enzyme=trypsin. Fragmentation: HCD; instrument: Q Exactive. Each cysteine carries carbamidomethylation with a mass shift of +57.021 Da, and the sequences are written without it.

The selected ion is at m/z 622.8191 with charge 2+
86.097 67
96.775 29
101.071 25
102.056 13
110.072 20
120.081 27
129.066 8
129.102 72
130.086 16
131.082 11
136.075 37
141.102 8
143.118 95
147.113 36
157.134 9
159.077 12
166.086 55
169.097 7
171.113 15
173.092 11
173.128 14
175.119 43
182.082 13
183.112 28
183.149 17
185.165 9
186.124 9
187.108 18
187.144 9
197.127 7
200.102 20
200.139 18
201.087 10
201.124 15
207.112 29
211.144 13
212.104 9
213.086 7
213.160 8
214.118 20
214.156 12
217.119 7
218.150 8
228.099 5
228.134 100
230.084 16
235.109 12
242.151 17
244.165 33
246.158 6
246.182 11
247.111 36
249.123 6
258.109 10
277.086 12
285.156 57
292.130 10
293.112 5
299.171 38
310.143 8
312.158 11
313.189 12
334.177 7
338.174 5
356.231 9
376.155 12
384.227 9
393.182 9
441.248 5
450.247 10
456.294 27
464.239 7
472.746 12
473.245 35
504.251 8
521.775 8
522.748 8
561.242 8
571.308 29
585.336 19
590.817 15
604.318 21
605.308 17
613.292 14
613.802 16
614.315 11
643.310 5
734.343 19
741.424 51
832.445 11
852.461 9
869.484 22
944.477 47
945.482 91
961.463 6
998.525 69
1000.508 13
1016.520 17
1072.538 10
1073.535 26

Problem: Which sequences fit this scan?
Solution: {"VM[+15.9949]EQGVEPIAR": "99%"}

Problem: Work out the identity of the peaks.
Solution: imm. L/I at 86.10 | imm. Q at 101.07 | imm. E at 102.06 | y1 at 175.12 | b2-CH4SO at 183.11 | y2 at 246.16 | b2 at 247.11 | b3 at 376.16 | y4 at 456.29 | y5 at 585.34 | prec-CH4SO 2+ at 590.82 | y7 at 741.42 | y8-NH3 at 852.46 | y8 at 869.48 | y9 at 998.53